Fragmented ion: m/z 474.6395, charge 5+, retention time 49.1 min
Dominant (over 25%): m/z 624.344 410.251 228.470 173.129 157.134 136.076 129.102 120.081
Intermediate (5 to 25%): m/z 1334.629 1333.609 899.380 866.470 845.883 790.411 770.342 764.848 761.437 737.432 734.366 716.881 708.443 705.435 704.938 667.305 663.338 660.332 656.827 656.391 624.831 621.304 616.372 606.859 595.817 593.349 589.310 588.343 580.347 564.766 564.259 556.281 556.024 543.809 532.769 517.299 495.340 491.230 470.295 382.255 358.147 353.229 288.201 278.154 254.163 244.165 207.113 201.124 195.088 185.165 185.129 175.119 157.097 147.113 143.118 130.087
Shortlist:
1. RPVGIGVYGHPSHLESEFEMK	very high
Molecular formula: C106H161N29O31S
Theoretical neutral mass: 2368.1634 Da
Mass error: -1.0 ppm
Intensity explained: 45%
Protein: UPF0669 protein C6orf120 (C6orf120, Q7Z4R8)
Species: Homo sapiens
Observed mass: 2368.161 Da
Residues the ladder does not order: R1-P2, I5-G6, Y8-H10, P11-L14, S16-E19
Matched peaks: {"y1-18": 129.102, "b4": 410.251, "Imm-F": 120.081, "Imm-Y": 136.076, "y1": 147.113, "b2": 254.163, "y1-17": 130.087, "a4": 382.255, "y2": 278.154, "y11(2+)": 667.305, "y14(3+)": 564.259, "y6": 770.342, "y7": 899.380, "y14(2+)": 845.883, "y11": 1333.609, "b6": 580.347, "b3": 353.229}

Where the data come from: The specimen is from Homo sapiens. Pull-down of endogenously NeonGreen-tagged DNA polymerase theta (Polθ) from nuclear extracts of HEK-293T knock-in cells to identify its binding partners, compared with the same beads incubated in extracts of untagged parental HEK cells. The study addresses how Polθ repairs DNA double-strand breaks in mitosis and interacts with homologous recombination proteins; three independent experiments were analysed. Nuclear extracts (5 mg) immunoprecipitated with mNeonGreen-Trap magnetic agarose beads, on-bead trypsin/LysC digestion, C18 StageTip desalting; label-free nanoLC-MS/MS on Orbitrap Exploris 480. The sample: strain: HEK-293T; material: nuclear extract; extract: mNeonGreen-Trap immunoprecipitation. The peptides result from digestion with trypsin. These are HCD spectra acquired on Orbitrap Exploris 480.